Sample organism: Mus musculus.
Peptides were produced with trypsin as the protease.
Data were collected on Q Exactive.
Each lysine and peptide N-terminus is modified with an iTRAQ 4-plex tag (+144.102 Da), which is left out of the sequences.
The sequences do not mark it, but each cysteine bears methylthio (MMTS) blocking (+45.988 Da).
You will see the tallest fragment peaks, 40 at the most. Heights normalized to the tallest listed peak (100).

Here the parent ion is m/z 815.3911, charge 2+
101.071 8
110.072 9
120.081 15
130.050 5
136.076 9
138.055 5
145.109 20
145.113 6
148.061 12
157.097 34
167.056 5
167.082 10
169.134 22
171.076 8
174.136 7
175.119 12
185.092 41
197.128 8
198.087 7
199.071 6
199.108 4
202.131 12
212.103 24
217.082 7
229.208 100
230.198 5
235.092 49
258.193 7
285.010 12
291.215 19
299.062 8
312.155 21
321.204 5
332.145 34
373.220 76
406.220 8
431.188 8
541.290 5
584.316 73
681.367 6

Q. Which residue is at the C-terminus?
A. Glutamate, symbol E.

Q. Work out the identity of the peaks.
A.
148.061 y1+ +E
235.092 y2+ +S
332.145 y3+ +P
258.193 b1+ +I
373.220 b2+ +D
584.316 b4+ +PN
681.367 b5+ +P
130.050 y1-H2O+
217.082 y2-H2O+
230.198 a1+
312.155 int PVD
101.071 Q immonium
145.109 tag ion

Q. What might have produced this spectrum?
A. IDPNPVDSQSTPSE
Conf.: 0.99
Lower-ranked matches: none

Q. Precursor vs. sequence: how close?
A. The calculated m/z equals 815.3898; accordingly, the error equals +1.5 ppm.

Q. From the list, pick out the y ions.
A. y1, y2 and y3.

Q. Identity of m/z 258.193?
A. The peak at m/z 258.193 belongs to b1+, i.e. the first residue (I), charge 1+.